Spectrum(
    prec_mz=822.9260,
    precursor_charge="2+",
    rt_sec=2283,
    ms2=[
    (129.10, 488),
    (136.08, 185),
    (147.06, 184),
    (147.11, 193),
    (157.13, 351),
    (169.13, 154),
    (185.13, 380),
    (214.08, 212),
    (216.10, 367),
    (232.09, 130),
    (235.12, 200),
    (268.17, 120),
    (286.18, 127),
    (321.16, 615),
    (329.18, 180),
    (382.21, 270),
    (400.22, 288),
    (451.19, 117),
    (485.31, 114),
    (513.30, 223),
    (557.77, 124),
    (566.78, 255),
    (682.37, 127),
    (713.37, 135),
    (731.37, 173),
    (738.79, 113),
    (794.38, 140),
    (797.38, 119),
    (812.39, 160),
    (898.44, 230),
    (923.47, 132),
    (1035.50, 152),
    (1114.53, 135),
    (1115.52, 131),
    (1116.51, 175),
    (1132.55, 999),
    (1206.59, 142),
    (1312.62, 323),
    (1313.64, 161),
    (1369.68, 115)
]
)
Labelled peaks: 147.11 is y1; 321.16 is y2; 797.38 is y6; 898.44 is y7; 1035.50 is y8; 1132.55 is y9; 566.78 is y9^2+; 185.13 is b2; 286.18 is b3; 400.22 is b4; 513.30 is b5; 129.10 is y1-H2O; 1114.53 is y9-H2O; 1115.52 is y9-NH3; 557.77 is y9-H2O^2+; 268.17 is b3-H2O; 382.21 is b4-H2O; 157.13 is a2; 485.31 is a5; 216.10 is int(TN); 235.12 is int(PH); 329.18 is int(LTN); 451.19 is int(PHTD)
Possible sequences:
- ALTNLPHTDFTLC(pam)K [0.90]
Theoretical neutral mass: 1643.8341 Da
Mass error: +2.0 ppm
Matched intensity: 69%
Backbone bonds with an ion: 9 of 13
From protein: Eukaryotic translation initiation factor 3 subunit K (EIF3K, Q9UBQ5)
Protein's organism: Homo sapiens
Neutral mass: 1643.837 Da

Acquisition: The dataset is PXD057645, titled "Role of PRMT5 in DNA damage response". The sample comes from Homo sapiens. Protease: trypsin. Fragment spectra were generated by HCD and measured on Orbitrap Exploris 240.